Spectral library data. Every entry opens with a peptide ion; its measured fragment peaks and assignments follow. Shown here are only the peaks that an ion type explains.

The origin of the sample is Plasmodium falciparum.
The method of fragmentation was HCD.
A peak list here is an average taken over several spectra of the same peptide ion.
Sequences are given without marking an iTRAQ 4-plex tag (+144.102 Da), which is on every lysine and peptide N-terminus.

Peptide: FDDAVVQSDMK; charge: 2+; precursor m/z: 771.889
145.108 201 tag ion
228.134 41 internal VQ
291.215 623 y1
292.179 55 b1
407.205 224 b2
422.256 999 y2
504.222 37 b3-H2O
522.232 917 b3
537.283 121 y3
593.270 731 b4
606.301 32 y4-H2O
624.315 246 y4
664.342 103 a5
674.324 39 b5-H2O
692.338 441 b5
734.364 70 y5-H2O
735.349 133 y5-NH3
752.376 156 y5
791.407 123 b6
851.443 277 y6
919.464 50 b7
1021.546 119 y8
Reliability: near certain